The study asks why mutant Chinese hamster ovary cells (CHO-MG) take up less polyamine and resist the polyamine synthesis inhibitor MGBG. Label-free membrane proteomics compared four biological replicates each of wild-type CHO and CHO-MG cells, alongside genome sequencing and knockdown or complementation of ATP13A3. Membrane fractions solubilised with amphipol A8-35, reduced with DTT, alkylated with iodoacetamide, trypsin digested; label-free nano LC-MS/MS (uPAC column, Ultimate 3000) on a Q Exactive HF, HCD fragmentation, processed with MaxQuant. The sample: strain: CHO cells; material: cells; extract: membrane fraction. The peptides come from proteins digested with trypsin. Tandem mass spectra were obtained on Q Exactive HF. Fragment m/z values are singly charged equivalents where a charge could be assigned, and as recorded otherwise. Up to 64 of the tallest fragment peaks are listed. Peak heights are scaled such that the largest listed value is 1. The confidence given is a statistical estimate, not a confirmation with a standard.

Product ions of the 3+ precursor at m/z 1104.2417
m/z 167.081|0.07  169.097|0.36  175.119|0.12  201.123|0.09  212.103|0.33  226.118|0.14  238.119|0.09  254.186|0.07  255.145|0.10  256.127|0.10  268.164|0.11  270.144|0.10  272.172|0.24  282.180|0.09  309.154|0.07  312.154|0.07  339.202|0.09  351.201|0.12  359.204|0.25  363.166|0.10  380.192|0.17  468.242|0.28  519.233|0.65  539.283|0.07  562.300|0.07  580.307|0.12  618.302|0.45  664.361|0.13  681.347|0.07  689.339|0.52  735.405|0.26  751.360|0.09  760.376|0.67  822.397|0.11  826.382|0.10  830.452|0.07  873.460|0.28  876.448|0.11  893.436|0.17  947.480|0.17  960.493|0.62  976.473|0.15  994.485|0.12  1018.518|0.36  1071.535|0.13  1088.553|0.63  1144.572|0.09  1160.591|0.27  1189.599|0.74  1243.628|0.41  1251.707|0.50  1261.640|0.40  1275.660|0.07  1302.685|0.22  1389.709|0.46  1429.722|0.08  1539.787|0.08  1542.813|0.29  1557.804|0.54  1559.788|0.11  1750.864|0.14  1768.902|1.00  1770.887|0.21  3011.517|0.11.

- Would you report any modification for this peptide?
  The answer is yes: carbamidomethylation on C31.

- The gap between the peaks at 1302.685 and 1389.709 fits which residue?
  The two peaks differ by 87.024; this matches serine (S), residue mass 87.032.

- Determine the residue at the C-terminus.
  Arginine (R)

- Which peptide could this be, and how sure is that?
  APVPGALEPDAAATPAIPNPASLTQSLAAVC[Carbamidomethyl]SPR (secure, 99%)

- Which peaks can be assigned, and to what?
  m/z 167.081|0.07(unknown)  169.097|0.36(b2)  175.119|0.12(y1)  201.123|0.09(int(SL))  212.103|0.33(int(PN))  226.118|0.14(int(PGA))  238.119|0.09(int(PAS-18))  254.186|0.07(unknown)  255.145|0.10(y2-17)  256.127|0.10(int(PAS))  268.164|0.11(b3)  270.144|0.10(int(ATP))  272.172|0.24(y2)  282.180|0.09(int(PAI))  309.154|0.07(int(PNP))  312.154|0.07(unknown)  339.202|0.09(int(PGAL))  351.201|0.12(int(PVPG))  359.204|0.25(y3)  363.166|0.10(unknown)  380.192|0.17(int(PNPA))  468.242|0.28(int(PGALE))  519.233|0.65(y4)  539.283|0.07(unknown)  562.300|0.07(unknown)  580.307|0.12(int(PNPASL))  618.302|0.45(y5)  664.361|0.13(unknown)  681.347|0.07(unknown)  689.339|0.52(y6)  735.405|0.26(b8)  751.360|0.09(unknown)  760.376|0.67(y7)  822.397|0.11(unknown)  826.382|0.10(unknown)  830.452|0.07(unknown)  873.460|0.28(y8)  876.448|0.11(y17-17^2)  893.436|0.17(unknown)  947.480|0.17(b10)  960.493|0.62(y9)  976.473|0.15(unknown)  994.485|0.12(unknown)  1018.518|0.36(b11)  1071.535|0.13(unknown)  1088.553|0.63(y10)  1144.572|0.09(unknown)  1160.591|0.27(b13)  1189.599|0.74(y11)  1243.628|0.41(b14-18)  1251.707|0.50(unknown)  1261.640|0.40(b14)  1275.660|0.07(unknown)  1302.685|0.22(y12)  1389.709|0.46(y13)  1429.722|0.08(b16)  1539.787|0.08(y15-18)  1542.813|0.29(b17)  1557.804|0.54(y15)  1559.788|0.11(unknown)  1750.864|0.14(unknown)  1768.902|1.00(y17)  1770.887|0.21(unknown)  3011.517|0.11(unknown).